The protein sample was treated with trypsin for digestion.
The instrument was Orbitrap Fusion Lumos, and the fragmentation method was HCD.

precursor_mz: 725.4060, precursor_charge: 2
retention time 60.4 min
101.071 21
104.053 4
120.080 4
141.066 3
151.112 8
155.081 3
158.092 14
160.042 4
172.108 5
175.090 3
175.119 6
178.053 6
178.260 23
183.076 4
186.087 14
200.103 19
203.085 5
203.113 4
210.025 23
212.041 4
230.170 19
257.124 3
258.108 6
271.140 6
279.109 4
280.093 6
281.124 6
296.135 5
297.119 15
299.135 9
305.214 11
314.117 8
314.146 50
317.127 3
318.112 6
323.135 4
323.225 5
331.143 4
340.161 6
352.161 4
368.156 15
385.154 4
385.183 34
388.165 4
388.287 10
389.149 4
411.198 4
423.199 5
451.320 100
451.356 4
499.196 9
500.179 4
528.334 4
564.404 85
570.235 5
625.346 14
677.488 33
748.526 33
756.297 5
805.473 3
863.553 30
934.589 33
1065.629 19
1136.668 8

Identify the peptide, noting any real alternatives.
1. NAQAMADALLK[TMTpro] (high, 99%)

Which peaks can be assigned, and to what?
451.320 y1, 564.404 y2, 677.488 y3, 748.526 y4, 863.553 y5, 934.589 y6, 1065.629 y7, 1136.668 y8, 186.087 b2, 314.146 b3, 385.183 b4, 296.135 b3-H2O, 297.119 b3-NH3, 368.156 b4-NH3, 499.196 b5-NH3, 570.235 b6-NH3, 756.297 b8-NH3, 158.092 a2, 172.108 int. AQ-CO, 175.090 int. AM-CO, 200.103 int. AQ, 203.085 int. AM, 258.108 int. ADA, 271.140 int. AQA, 318.112 int. MAD, 331.143 int. QAM, 389.149 int. AMAD, 101.071 Imm-Q, 104.053 Imm-M, 305.214 tag ion

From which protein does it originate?
Serine hydroxymethyltransferase, mitochondrial (Shmt2, Q9CZN7), residues 357 to 367.

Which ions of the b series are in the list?
b2, b3 and b4.

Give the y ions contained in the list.
y1, y2, y3, y4, y5, y6, y7 and y8.

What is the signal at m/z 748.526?
m/z 748.526 is assigned as y4, that is, the last 4 residues (ALLK), charge 1+.